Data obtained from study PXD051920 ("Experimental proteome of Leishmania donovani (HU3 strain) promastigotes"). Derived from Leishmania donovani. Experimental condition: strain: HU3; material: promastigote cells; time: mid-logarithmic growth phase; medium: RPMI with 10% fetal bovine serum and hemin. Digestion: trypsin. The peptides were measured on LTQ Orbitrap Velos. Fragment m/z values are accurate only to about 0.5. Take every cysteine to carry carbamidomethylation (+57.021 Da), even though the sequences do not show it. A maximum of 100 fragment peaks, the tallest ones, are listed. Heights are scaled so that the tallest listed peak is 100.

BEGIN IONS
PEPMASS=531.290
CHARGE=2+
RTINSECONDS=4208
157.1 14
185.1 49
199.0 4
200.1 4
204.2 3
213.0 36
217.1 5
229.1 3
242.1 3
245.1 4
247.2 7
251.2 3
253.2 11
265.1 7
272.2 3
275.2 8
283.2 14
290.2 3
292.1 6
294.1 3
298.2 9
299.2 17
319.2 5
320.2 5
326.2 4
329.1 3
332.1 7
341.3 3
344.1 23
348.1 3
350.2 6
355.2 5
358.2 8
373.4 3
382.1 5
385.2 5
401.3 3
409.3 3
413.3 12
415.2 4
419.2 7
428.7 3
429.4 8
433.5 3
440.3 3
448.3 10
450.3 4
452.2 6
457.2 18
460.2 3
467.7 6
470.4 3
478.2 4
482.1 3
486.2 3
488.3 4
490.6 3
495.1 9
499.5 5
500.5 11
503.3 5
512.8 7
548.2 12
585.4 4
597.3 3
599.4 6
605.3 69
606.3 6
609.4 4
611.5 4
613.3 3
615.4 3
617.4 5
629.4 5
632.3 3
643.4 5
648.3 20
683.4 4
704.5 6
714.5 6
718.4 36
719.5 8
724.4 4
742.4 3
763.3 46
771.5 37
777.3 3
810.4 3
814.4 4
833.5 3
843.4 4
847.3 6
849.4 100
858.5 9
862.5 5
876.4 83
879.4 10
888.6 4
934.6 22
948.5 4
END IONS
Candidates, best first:
1. IVMLGESGAGK [very high]
Molecular formula: C45H80N12O15S
Calculated monoisotopic mass: 1060.5587 Da
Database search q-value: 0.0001
Precursor neutral mass: 1060.565 Da
Order taken from the database: G10-K11
What each peak is: a2 (185.1), y2 (204.2), b2 (213.0), y3 (275.2), b3-H2O (326.2), y4 (332.1), b3 (344.1), y5 (419.2), a4 (429.4), b4 (457.2), y6 (548.2), y7 (605.3), y7 13C (606.3), y8 (718.4), y8 13C (719.5), y9 (849.4), b9 (858.5), y10 (948.5)